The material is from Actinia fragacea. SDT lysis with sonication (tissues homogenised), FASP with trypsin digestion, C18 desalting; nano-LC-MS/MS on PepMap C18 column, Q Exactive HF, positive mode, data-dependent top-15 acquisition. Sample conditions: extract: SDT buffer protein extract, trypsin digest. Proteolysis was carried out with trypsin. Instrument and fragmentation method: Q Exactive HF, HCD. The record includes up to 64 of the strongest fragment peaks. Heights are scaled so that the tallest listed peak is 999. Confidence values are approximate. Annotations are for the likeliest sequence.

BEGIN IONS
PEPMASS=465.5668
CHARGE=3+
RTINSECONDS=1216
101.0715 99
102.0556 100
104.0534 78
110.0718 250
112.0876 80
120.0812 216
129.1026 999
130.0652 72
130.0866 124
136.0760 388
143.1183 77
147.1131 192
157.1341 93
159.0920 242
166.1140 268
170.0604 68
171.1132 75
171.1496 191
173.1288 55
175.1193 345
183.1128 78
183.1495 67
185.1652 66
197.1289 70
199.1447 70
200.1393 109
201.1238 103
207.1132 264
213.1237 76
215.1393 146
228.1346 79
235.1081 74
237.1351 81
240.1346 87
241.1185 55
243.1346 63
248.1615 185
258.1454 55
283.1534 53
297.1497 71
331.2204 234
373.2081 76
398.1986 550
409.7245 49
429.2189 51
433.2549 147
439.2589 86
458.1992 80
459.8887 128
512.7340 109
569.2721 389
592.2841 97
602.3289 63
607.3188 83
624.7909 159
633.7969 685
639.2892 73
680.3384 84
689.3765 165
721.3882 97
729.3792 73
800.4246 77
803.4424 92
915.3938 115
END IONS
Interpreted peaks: 175.12 -> y1 +R; 331.22 -> y2 +R; 166.11 -> y2++; 398.20 -> y5++ +WYD; 512.73 -> y7++ +ND; 569.27 -> y8++ +L; 633.80 -> y9++ +E; 258.15 -> b2 +KE; 429.22 -> y3-NH3; 592.28 -> y4-NH3; 624.79 -> y9-H2O++; 240.13 -> b2-H2O; 241.12 -> b2-NH3; 459.89 -> precursor-NH3+++; 102.06 -> immonium E; 112.09 -> immonium R-NH3; 136.08 -> immonium Y; 159.09 -> immonium W
Candidate sequences:
1. KELNDWYDRR | 0.99
Theoretical neutral mass: 1393.6739 Da; Precursor mass error: +3.4 ppm; Share of listed intensity explained: 42%; Bond coverage: 6 of 9; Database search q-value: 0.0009